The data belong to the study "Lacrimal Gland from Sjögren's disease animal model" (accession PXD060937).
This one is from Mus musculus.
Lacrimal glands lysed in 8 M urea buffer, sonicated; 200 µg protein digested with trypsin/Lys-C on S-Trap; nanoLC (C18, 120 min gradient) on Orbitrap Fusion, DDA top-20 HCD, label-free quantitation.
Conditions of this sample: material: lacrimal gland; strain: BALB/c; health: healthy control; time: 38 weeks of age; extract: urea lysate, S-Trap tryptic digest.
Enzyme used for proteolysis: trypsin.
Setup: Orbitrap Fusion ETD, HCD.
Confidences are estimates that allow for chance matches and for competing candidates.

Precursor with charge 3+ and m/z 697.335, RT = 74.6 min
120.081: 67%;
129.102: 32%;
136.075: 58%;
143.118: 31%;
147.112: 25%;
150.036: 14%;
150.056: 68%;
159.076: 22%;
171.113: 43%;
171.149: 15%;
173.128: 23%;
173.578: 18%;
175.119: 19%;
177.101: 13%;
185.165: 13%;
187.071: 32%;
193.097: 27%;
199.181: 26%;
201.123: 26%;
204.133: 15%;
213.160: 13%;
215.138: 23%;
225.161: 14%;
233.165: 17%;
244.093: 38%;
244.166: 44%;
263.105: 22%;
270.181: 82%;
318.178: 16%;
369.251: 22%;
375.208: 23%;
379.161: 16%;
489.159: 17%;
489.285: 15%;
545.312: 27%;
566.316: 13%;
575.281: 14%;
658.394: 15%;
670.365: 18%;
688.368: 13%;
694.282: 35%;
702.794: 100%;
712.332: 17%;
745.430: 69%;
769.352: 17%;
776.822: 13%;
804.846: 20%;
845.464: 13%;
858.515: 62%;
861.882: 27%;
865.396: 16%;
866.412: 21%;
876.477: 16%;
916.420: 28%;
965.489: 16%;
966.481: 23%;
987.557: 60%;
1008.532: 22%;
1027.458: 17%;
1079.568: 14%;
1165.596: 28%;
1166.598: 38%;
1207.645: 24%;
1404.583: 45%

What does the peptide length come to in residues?
19 amino acid residues.

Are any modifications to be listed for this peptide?
Yes (methylthio (MMTS) blocking on C9).

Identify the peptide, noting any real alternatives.
GLVVLGFPC[Methylthio]NQFGHQENGK (prob. 0.99)

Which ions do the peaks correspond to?
120.08 immonium F; 129.10 y1-H2O; 143.12 a2; 147.11 y1; 171.11 b2; 204.13 y2; 270.18 b3; 318.18 y3; 369.25 b4; 489.16 internal-PC[Methylthio]NQ; 575.28 y5; 694.28 y12-NH3++; 702.79 y12++; 712.33 y6; 769.35 y7; 804.85 y14++; 916.42 y8; 1027.46 y9-NH3; 1404.58 y12